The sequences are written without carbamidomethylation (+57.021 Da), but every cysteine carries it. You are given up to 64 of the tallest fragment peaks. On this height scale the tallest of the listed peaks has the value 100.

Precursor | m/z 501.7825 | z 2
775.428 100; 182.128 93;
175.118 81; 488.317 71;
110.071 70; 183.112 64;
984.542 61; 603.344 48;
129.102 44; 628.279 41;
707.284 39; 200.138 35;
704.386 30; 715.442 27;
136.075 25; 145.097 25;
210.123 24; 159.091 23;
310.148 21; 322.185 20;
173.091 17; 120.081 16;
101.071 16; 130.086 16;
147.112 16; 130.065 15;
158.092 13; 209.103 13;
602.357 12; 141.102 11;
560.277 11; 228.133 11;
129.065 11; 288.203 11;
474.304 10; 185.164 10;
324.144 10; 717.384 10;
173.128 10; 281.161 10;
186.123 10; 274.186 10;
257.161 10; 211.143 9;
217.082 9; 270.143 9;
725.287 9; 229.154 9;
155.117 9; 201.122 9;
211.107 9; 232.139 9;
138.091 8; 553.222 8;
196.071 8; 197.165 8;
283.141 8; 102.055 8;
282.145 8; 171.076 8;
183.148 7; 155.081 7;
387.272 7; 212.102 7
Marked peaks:
175.118 y1
274.186 y2
387.272 y3
488.317 y4
603.344 y5
704.386 y6
775.428 y7
228.133 b2
158.092 y1-NH3
257.161 y2-NH3
210.123 b2-H2O
211.107 b2-NH3
281.161 b3-H2O
282.145 b3-NH3
101.071 a1
200.138 a2
Possible peptides:
  QVATDTLVR (confident, 99%)
Mods: none; Elemental formula: C42H75N13O15; Mass error: -0.1 ppm; Intensity explained: 35%; Bonds covered: 7 of 8; Observed mass: 1001.550 Da; Order not fixed by the main ion series: Q1-V2

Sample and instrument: Digestion enzyme: trypsin. What were the spectra measured on? Q Exactive. Note that fragments of known charge are reported as if singly charged.